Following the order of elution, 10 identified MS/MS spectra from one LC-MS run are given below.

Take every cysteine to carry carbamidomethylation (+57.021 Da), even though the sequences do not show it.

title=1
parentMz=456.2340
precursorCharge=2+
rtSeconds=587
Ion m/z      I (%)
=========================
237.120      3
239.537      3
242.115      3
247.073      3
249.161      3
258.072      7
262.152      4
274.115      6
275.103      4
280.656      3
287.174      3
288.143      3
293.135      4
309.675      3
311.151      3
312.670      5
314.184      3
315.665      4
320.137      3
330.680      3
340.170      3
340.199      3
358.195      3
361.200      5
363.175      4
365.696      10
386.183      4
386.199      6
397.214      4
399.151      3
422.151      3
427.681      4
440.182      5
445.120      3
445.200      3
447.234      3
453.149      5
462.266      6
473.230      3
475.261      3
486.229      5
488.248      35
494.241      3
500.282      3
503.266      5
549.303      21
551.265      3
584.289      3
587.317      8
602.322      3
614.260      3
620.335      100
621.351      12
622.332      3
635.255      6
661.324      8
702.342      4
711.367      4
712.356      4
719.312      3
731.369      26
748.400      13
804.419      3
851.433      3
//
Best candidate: YQASSVTR [0.98]
Explained peaks: 462.27 = y4, 549.30 = y5, 620.34 = y6, 748.40 = y7, 602.32 = y6-18, 731.37 = y7-17, 365.70 = y7-18^2+, 274.12 = b2-18, 275.10 = b2-17, 447.23 = p-18^2+

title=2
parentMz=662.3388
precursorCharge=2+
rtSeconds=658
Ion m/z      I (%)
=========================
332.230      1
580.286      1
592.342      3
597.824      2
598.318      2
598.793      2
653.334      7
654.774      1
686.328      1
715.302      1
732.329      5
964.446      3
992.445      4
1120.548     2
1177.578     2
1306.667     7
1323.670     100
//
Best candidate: EYRGPEPYKGK [0.99]
Explained peaks: 332.23 = y3, 592.34 = y5, 597.82 = y10^2+, 732.33 = b6, 992.45 = b8, 1120.55 = b9, 1177.58 = b10, 715.30 = b6-17, 580.29 = b10-18^2+, 653.33 = p-18^2+, 1323.67 = p

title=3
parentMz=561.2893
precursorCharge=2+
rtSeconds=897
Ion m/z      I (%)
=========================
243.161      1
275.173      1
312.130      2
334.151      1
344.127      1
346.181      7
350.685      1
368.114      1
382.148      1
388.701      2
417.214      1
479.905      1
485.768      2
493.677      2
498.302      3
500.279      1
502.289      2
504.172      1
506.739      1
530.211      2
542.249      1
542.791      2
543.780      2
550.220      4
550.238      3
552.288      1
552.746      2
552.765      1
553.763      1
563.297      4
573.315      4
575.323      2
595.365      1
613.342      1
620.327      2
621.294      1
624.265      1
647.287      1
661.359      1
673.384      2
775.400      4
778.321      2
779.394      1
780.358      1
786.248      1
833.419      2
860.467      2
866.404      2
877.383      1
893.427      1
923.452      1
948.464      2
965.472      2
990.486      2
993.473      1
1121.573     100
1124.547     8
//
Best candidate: VRIEYDGNR [0.90]
Explained peaks: 346.18 = y3, 624.27 = y5, 866.40 = y7, 498.30 = b4, 661.36 = b5, 388.70 = b6^2+, 833.42 = b7, 417.21 = b7^2+, 552.29 = p-18^2+, 552.77 = p-17^2+, 1121.57 = p

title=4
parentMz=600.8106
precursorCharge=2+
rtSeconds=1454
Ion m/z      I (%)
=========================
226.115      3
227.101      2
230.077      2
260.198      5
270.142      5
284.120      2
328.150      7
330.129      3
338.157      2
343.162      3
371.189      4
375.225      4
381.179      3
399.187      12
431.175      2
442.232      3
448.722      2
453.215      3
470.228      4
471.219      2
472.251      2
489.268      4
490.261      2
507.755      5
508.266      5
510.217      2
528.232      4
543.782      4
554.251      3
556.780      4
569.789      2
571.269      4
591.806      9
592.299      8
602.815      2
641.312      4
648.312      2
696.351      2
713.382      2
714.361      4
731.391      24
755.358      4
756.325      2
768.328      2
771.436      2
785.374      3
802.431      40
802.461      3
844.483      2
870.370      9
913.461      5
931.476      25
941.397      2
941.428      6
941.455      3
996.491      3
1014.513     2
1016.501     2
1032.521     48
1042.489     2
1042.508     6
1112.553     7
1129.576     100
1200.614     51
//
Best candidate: APTEAELNDLK [0.99]
Explained peaks: 260.20 = y2, 375.23 = y3, 489.27 = y4, 731.39 = y6, 802.43 = y7, 931.48 = y8, 1032.52 = y9, 1129.58 = y10, 270.14 = b3, 399.19 = b4, 470.23 = b5, 941.43 = b9, 713.38 = y6-18, 714.36 = y6-17, 913.46 = y8-18, 1014.51 = y9-18, 507.76 = y9-18^2+, 1112.55 = y10-17, 556.78 = y10-17^2+, 381.18 = b4-18, 442.23 = a5, 591.81 = p-18^2+, 592.30 = p-17^2+, 1200.61 = p, 230.08 = ND internal, 328.15 = PTE internal, 330.13 = EAE internal, 343.16 = LND internal, 431.18 = TEAE internal, 528.23 = PTEAE internal, 641.31 = PTEAEL internal

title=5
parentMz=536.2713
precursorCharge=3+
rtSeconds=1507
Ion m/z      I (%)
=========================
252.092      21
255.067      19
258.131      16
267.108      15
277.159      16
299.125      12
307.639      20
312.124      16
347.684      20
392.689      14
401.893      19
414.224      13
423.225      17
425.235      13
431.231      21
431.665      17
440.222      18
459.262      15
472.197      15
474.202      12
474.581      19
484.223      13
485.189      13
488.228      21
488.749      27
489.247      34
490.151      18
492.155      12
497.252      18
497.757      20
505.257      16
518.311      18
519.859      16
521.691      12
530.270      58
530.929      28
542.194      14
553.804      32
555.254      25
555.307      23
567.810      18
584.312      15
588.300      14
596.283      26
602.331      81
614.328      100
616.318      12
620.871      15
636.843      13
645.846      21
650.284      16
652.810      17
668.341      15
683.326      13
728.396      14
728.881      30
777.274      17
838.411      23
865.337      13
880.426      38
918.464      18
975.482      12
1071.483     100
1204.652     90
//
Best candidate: QGMSPIIEHPDVQR [0.90]
Explained peaks: 614.33 = y5, 880.43 = y7, 553.80 = y9^2+, 602.33 = y10^2+, 645.85 = y11^2+, 474.58 = y12^3+, 497.25 = b9^2+, 488.75 = y8-17^2+, 636.84 = y11-18^2+, 596.28 = b6-18, 838.41 = b8-18, 975.48 = b9-18, 530.27 = p-18^3+, 497.76 = b9^2+ isotope

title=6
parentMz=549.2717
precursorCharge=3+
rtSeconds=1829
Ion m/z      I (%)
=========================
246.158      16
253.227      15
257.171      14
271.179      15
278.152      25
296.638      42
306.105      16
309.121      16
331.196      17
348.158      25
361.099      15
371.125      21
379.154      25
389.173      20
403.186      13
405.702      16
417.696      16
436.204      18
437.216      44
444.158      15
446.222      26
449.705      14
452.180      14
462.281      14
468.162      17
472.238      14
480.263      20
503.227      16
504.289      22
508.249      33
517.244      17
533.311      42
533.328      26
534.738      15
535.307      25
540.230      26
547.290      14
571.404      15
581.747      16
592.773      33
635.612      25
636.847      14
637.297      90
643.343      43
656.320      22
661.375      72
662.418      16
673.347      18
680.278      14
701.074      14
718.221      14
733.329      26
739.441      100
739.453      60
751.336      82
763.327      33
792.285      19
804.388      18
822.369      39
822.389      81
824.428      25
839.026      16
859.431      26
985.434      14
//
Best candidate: AHLDAENAYQAALMK [0.99]
Explained peaks: 278.15 = y2, 462.28 = y4, 533.31 = y5, 661.38 = y6, 824.43 = y7, 437.22 = b4, 508.25 = b5, 637.30 = b6, 751.34 = b7, 822.37 = b8, 985.43 = b9, 592.77 = b11^2+, 733.33 = b7-18

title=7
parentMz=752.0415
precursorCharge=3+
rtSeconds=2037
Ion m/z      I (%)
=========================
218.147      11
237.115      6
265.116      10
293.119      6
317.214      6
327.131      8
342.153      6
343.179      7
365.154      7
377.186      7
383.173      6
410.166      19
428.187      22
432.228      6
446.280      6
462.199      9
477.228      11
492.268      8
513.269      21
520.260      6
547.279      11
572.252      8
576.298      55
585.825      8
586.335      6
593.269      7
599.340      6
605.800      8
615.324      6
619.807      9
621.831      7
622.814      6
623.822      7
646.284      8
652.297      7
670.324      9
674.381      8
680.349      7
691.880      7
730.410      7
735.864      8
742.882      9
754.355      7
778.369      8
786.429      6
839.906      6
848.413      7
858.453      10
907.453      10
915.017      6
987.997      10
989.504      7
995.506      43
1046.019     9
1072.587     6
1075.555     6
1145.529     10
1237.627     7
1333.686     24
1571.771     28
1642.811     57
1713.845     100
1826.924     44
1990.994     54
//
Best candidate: YTYLAATAYANEAFKGDKEK [0.90]
Explained peaks: 576.30 = y5, 735.86 = y13^2+, 1571.77 = y14, 1642.81 = y15, 1713.85 = y16, 1826.92 = y17, 995.51 = y18^2+, 1046.02 = y19^2+, 265.12 = b2, 428.19 = b3, 839.91 = b15^2+, 848.41 = y16-18^2+, 410.17 = b3-18, 462.20 = NEAF internal

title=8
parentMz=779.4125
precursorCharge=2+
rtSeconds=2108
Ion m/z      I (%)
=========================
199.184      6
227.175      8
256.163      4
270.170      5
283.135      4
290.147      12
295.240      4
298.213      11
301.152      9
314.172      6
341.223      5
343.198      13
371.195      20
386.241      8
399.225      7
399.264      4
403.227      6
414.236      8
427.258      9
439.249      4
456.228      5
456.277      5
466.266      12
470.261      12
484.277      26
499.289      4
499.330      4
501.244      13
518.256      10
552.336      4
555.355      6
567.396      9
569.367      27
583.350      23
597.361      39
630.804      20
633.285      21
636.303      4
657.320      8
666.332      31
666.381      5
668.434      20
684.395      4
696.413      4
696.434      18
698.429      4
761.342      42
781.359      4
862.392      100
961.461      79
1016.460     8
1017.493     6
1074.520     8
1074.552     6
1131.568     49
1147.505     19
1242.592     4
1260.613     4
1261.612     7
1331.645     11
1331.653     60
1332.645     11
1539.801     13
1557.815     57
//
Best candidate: LIAEGLVTQDDIDR [0.99]
Explained peaks: 290.15 = y2, 403.23 = y3, 518.26 = y4, 633.29 = y5, 761.34 = y6, 862.39 = y7, 961.46 = y8, 1074.55 = y9, 1131.57 = y10, 1260.61 = y11, 630.80 = y11^2+, 1331.65 = y12, 666.33 = y12^2+, 227.18 = b2, 298.21 = b3, 427.26 = b4, 484.28 = b5, 597.36 = b6, 696.43 = b7, 1242.59 = y11-18, 657.32 = y12-18^2+, 466.27 = b5-18, 199.18 = a2, 399.26 = a4, 569.37 = a6, 668.43 = a7, 1557.82 = p, 314.17 = IAE internal, 371.20 = IAEG internal, 399.23 = EGLV internal, 1332.65 = y12 isotope

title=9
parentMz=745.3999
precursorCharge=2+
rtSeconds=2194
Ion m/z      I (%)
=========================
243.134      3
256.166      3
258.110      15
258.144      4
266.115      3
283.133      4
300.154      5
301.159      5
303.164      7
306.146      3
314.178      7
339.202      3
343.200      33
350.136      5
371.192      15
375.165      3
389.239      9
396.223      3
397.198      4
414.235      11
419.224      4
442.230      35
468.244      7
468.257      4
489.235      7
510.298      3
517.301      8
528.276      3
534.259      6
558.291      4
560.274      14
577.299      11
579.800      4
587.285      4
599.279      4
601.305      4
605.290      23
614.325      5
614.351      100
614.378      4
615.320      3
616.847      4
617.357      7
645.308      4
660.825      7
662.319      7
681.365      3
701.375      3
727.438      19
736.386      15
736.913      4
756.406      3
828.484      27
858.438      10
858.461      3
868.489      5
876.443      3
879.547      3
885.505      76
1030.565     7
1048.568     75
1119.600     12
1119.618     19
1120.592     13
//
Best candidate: AGELAYGTIPQLEK [0.99]
Explained peaks: 389.24 = y3, 517.30 = y4, 614.35 = y5, 727.44 = y6, 828.48 = y7, 885.51 = y8, 1048.57 = y9, 1119.60 = y10, 616.85 = y11^2+, 681.37 = y12^2+, 258.11 = b3, 371.19 = b4, 442.23 = b5, 605.29 = b6, 662.32 = b7, 876.44 = b9, 258.14 = y2-18, 868.49 = y8-17, 1030.57 = y9-18, 701.38 = y13-17^2+, 587.29 = b6-18, 858.44 = b9-18, 343.20 = a4, 414.24 = a5, 577.30 = a6, 736.39 = p-18^2+, 243.13 = EL internal, 300.15 = GEL internal, 339.20 = IPQ internal, 468.24 = PQLE internal

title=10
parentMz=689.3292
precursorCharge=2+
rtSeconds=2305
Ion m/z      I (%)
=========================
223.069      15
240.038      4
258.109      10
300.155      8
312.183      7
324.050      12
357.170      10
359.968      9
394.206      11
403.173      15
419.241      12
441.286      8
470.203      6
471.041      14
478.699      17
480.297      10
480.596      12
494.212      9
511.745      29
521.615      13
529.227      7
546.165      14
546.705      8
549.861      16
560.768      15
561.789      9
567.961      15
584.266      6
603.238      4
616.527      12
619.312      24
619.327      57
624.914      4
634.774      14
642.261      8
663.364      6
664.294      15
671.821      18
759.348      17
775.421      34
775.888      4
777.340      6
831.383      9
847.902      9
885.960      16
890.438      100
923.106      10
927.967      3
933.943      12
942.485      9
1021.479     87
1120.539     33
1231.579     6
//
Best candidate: EQVMDGVAEMIR [0.99]
Explained peaks: 419.24 = y3, 619.33 = y5, 775.42 = y7, 890.44 = y8, 1021.48 = y9, 1120.54 = y10, 560.77 = y10^2+, 258.11 = b2, 357.17 = b3, 603.24 = b5, 759.35 = b7, 1231.58 = y11-17, 470.20 = b4-18, 642.26 = b6-18, 300.16 = VAE internal

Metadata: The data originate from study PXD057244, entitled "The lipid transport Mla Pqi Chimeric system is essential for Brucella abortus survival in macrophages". The sample was sourced from Brucella abortus. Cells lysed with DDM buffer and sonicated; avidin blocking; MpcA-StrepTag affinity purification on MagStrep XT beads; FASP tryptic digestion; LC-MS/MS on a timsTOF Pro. Conditions of this sample: material: cell lysate; extract: Strep-tag affinity pull-down of MpcA (MagStrep XT beads). enzyme=trypsin. Instrument of acquisition: timsTOF Pro.